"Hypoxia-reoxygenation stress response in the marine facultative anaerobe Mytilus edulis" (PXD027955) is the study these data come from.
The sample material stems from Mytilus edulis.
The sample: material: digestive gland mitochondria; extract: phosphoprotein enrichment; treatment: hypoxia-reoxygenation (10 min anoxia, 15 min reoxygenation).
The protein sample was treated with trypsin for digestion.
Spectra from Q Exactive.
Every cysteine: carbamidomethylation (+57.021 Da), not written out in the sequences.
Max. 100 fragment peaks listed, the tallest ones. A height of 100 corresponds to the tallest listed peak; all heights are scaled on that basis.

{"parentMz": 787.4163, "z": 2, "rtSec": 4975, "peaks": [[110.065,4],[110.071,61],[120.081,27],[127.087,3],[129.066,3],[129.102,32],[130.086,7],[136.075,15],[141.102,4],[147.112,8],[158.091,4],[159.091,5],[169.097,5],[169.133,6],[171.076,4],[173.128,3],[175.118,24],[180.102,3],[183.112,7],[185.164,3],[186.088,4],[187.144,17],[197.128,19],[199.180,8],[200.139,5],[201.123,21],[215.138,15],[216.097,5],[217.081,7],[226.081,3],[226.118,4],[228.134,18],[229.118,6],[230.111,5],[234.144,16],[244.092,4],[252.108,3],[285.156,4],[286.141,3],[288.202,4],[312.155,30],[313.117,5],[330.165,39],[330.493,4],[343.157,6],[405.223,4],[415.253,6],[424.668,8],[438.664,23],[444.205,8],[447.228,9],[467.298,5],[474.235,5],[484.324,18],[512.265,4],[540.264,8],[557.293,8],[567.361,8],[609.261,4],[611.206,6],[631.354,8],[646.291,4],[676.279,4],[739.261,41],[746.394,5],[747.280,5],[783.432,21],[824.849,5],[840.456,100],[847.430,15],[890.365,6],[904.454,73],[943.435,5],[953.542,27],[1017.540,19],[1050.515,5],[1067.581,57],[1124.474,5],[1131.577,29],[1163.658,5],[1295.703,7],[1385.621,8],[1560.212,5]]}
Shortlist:
  ITDINLGSEM(+15.99)PVIR (high)
Elemental formula: C67H116N18O23S | Monoisotopic mass: 1572.8181 Da | Mass error: -0.1 ppm | Explained intensity: 53% | Bonds covered: 10 of 13 | Organism: Mytilus edulis | Measured neutral mass: 1572.818 Da
Annotated peaks:
175.118	y1 +R
288.202	y2 +I
484.324	y4 +PV
631.354	y5 +M(+15.99)
847.430	y7 +SE
904.454	y8 +G
1017.540	y9 +L
1131.577	y10 +N
215.138	b2 +IT
330.165	b3 +D
557.293	b5 +IN
158.091	y1-NH3
467.298	y4-NH3
567.361	y5-CH4SO
783.432	y7-CH4SO
840.456	y8-CH4SO
953.542	y9-CH4SO
1067.581	y10-CH4SO
197.128	b2-H2O
312.155	b3-H2O
540.264	b5-NH3
187.144	a2
285.156	int NLG
343.157	int DIN
444.205	int TDIN